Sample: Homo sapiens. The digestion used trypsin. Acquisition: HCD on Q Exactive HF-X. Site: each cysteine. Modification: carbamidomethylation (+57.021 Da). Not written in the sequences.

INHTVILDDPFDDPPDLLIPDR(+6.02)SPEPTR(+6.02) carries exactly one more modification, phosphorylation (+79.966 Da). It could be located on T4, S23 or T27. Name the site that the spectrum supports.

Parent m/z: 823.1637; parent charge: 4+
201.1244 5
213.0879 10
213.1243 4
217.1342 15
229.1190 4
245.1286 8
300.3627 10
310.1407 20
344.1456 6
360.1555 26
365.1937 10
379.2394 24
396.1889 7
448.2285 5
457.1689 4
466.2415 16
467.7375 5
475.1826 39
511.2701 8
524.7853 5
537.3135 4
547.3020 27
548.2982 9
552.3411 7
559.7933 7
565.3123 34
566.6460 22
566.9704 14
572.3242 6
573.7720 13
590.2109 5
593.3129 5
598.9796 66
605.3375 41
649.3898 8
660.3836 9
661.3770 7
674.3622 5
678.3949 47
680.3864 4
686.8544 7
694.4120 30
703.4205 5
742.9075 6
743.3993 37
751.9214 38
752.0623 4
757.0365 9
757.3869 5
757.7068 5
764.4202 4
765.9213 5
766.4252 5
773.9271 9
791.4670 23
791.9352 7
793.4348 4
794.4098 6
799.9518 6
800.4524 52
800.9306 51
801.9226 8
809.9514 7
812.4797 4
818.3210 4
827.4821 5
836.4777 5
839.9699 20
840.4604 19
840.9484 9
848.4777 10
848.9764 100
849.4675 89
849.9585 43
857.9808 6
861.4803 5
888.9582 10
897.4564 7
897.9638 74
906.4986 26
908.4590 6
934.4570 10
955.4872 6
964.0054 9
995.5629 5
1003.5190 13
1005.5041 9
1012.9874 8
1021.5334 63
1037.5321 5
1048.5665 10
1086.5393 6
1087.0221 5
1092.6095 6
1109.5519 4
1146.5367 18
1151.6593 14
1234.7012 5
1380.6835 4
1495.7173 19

Checked against y3 at 379.2394 and y5 at 605.3375: S23 fits, no fit for T27. Modification at S23 explains y15^3 at 598.9796, y15^2 at 897.9638 and b9 at 1021.5334; modification at T4 does not. Result: site S23, INHTVILDDPFDDPPDLLIPDR(+6.02)S(+79.97)PEPTR(+6.02).

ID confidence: 99%
Interpreted peaks: 201.1244 is TV internal | 213.0879 is DP internal | 217.1342 is PF-CO internal | 229.1190 is LD internal | 245.1286 is PF internal | 310.1407 is DPP internal | 344.1456 is LDD internal | 360.1555 is DPF internal | 365.1937 is b3 | 379.2394 is y3 | 448.2285 is b4-H2O | 466.2415 is b4 | 467.7375 is y7^2 | 475.1826 is DDPF internal | 511.2701 is b9^2 | 524.7853 is y9-H3PO4^2 | 537.3135 is a5 | 547.3020 is b5-H2O | 552.3411 is PDLLI internal | 559.7933 is b10^2 | 565.3123 is b5 | 573.7720 is y9^2 | 598.9796 is y15^3 | 605.3375 is y5 | 649.3898 is PPDLLI internal | 660.3836 is b6-H2O | 674.3622 is y6-H3PO4 | 678.3949 is b6 | 686.8544 is y11^2 | 694.4120 is y12-H3PO4^2 | 743.3993 is y12^2 | 751.9214 is y13-H3PO4^2 | 757.0365 is y19^3 | 800.4524 is y14-H3PO4^2 | 836.4777 is y7-H3PO4 | 848.9764 is y15-H3PO4^2 | 888.9582 is y15-H2O^2 | 897.9638 is y15^2 | 906.4986 is b8 | 934.4570 is y7 | 955.4872 is y16^2 | 964.0054 is y17-H3PO4^2 | 1003.5190 is b9-H2O | 1012.9874 is y17^2 | 1021.5334 is b9 | 1037.5321 is y18-H3PO4^2 | 1048.5665 is y9-H3PO4 | 1146.5367 is y9 | 1380.6835 is b12 | 1495.7173 is b13